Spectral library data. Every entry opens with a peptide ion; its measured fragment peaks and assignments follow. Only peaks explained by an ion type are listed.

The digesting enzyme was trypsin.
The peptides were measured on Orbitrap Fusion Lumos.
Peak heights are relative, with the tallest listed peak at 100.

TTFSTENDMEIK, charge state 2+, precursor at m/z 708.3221
    pk 120.081 100 <immonium F>
    pk 129.102 9 <y1-H2O>
    pk 130.086 51 <y1-NH3>
    pk 147.113 21 <y1>
    pk 175.107 61 <a2>
    pk 185.092 35 <b2-H2O>
    pk 203.102 52 <b2>
    pk 207.112 13 <int(FS-CO)>
    pk 221.128 18 <int(TF-CO)>
    pk 231.097 3 <int(TE)>
    pk 235.108 9 <int(FS)>
    pk 249.123 5 <int(TF)>
    pk 260.196 27 <y2>
    pk 261.090 6 <int(ME)>
    pk 332.160 24 <b3-H2O>
    pk 359.121 5 <int(END)>
    pk 361.118 4 <int(NDM)>
    pk 371.229 11 <y3-H2O>
    pk 374.171 5 <int(MEI)>
    pk 376.116 5 <int(DME)>
    pk 389.238 11 <y3>
    pk 481.218 5 <y8-H2O²⁺>
    pk 490.157 9 <int(ENDM)>
    pk 520.280 24 <y4>
    pk 635.307 12 <y5>
    pk 749.349 35 <y6>
    pk 878.388 36 <y7>
    pk 979.438 55 <y8>
    pk 1048.464 6 <y9-H2O>
    pk 1049.445 4 <y9-NH3>
    pk 1066.469 97 <y9>
    pk 1195.528 8 <y10-H2O>
    pk 1213.538 59 <y10>
Match confidence: almost certain, 99%